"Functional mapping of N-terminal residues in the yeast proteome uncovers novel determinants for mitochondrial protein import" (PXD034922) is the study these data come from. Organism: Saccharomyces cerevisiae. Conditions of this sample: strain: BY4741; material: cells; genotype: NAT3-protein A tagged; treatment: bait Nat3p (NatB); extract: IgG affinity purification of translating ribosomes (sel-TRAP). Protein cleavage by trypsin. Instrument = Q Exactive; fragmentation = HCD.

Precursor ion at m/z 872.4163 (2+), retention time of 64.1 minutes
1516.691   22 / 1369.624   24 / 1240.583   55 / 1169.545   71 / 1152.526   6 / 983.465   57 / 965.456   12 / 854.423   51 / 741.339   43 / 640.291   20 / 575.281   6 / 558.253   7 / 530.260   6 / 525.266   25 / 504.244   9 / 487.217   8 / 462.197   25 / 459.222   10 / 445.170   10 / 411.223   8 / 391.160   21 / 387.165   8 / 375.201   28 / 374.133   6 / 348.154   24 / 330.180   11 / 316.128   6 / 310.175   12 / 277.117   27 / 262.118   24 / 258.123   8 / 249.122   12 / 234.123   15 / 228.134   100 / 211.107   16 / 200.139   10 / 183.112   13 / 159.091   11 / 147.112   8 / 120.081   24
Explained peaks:
Imm-F 120.081
y1 147.112
Imm-W 159.091
a2 200.139
b2-NH3 211.107
b2 228.134
internal NF-CO 234.123
internal FE-CO 249.122
internal AW 258.123
internal NF 262.118
internal FE 277.117
y2 310.175
internal WE 316.128
internal FEA 348.154
b3 375.201
internal EAW 387.165
internal NFE 391.160
y3 411.223
internal NFEA 462.197
b4-NH3 487.217
b4 504.244
y4 525.266
internal WELT 530.260
b5-NH3 558.253
b5 575.281
y5 640.291
y6 741.339
y7 854.423
y8-H2O 965.456
y8 983.465
y9-NH3 1152.526
y9 1169.545
y10 1240.583
y11 1369.624
y12 1516.691
First choice: INFEAWELTDNTYK
Match confidence: high, 99%
Formula: C80H114N18O26 | Monoisotopic mass: 1742.8152 Da | Mass error: +1.7 ppm | Explained intensity: 94%